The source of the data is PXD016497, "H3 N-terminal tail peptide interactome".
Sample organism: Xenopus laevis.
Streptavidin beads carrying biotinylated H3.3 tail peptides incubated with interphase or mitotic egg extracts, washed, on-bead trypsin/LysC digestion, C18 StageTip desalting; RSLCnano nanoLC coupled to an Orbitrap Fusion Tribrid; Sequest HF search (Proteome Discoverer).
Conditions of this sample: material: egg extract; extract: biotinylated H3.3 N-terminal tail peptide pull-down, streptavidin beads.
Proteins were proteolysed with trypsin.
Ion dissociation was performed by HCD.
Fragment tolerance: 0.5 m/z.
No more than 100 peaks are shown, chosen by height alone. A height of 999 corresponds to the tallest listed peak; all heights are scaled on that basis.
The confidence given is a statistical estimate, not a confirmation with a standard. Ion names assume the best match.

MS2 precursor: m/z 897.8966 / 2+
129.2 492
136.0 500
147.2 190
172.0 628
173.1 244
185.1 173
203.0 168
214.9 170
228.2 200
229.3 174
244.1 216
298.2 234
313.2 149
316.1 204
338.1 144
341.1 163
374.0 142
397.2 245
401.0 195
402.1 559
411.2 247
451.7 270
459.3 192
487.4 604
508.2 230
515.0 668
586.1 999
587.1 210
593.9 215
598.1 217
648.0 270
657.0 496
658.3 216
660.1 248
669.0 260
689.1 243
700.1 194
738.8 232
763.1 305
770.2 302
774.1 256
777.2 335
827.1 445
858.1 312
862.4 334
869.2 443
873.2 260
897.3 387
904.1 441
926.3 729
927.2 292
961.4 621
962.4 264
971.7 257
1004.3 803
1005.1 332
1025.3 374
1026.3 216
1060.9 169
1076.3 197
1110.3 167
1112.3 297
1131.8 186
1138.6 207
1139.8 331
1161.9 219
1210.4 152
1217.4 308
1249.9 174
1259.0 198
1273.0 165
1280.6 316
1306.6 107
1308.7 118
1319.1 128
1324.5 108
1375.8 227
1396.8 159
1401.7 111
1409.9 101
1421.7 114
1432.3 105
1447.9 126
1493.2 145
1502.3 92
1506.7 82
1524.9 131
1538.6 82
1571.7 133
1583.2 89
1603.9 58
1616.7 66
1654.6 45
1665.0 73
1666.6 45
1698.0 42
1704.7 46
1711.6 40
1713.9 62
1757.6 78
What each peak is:
| m/z | ion |
|---|---|
| 147.2 | y1 +K |
| 397.2 | y3 +M[Oxidation]C |
| 598.1 | y6 +GSG |
| 827.1 | y8 +DN |
| 926.3 | y9 +V |
| 1025.3 | y10 +V |
| 1138.6 | y11 +L |
| 1280.6 | y13 +AA |
| 172.0 | b1 +[Acetyl]-E |
| 402.1 | b3 +DD |
| 515.0 | b4 +I |
| 586.1 | b5 +A |
| 657.0 | b6 +A |
| 770.2 | b7 +L |
| 869.2 | b8 +V |
| 1324.5 | b13-NH3 |
| 374.0 | a3 |
| 587.1 | b5 isotope |
| 927.2 | y9 isotope |
| 1026.3 | y10 isotope |
Proposed sequence: [Acetyl]-EDDIAALVVDNGSGM[Oxidation]CK (confidence 0.99)
Elemental formula: C72H119N19O30S2; Monoisotopic mass: 1793.7812 Da; Precursor mass error: -1.4 ppm; Source protein: Actin, cytoplasmic 1 (actb, O93400); Neutral mass: 1793.779 Da